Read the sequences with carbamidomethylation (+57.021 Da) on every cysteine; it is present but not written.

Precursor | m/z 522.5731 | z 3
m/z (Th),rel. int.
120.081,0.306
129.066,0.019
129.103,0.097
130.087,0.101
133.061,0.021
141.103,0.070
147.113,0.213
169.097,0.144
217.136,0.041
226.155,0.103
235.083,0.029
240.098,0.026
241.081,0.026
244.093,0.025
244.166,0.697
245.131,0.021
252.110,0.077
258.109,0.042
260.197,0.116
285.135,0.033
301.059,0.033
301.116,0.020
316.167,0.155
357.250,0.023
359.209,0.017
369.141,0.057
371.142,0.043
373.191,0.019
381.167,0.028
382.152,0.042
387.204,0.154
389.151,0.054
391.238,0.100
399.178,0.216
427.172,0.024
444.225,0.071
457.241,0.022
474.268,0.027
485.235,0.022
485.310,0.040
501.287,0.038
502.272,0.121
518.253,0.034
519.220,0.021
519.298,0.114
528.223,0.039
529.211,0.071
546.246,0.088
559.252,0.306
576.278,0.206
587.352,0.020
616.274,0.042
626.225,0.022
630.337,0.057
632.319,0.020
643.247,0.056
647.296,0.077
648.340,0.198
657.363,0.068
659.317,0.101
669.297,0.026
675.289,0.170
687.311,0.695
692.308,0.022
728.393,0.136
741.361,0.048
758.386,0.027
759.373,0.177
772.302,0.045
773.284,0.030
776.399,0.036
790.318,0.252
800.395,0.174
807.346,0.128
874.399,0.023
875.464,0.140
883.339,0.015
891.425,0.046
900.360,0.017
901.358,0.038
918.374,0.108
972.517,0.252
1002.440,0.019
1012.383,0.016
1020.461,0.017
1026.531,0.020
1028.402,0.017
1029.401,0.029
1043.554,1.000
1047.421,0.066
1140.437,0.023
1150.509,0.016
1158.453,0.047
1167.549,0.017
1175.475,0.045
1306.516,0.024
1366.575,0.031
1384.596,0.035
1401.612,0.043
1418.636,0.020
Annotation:
  147.113 y(1) +K
  260.197 y(2) +I
  391.238 y(3) +M
  519.298 y(4) +Q
  648.340 y(5) +E
  776.399 y(6) +Q
  891.425 y(7) +D
  1020.461 y(8) +E
  1418.636 y(11) +NHF
  399.178 b(3) +FNH
  546.246 b(4) +F
  675.289 b(5) +E
  790.318 b(6) +D
  918.374 b(7) +Q
  1047.421 b(8) +E
  1175.475 b(9) +Q
  1306.516 b(10) +M
  129.103 y(1)-H2O
  130.087 y(1)-NH3
  501.287 y(4)-H2O
  502.272 y(4)-NH3
  758.386 y(6)-H2O
  759.373 y(6)-NH3
  874.399 y(7)-NH3
  1150.509 y(9)-NH3
  381.167 b(3)-H2O
  382.152 b(3)-NH3
  772.302 b(6)-H2O
  773.284 b(6)-NH3
  900.360 b(7)-H2O
  1029.401 b(8)-H2O
  1158.453 b(9)-NH3
  518.253 a(4)
  647.296 a(5)
  373.191 internal QMI
  389.151 internal EQM
  528.223 internal NHFE
  120.081 immonium F
Putative peptide: FNHFEDQEQMIK (99%)
Error: -0.4 ppm | Explained intensity: 35% | Cleavages seen: 10 of 11 | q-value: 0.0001 | Precursor neutral mass: 1564.697 Da | Order taken from the database: N2-H3

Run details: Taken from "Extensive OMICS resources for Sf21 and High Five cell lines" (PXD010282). Organisms in this study: Spodoptera frugiperda and Trichoplusia ni. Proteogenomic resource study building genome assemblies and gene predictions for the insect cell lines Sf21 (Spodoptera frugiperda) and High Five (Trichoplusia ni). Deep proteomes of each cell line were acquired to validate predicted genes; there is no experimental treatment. Sample conditions: strain: High Five; material: cells; extract: tryptic peptides, high pH reversed-phase prefractionated; method: MaxQuant Andromeda peak list, HCD FTMS. Enzyme: trypsin. These are deconvoluted peaks, so an ion of higher charge, the precursor included, can appear at its 1+ m/z.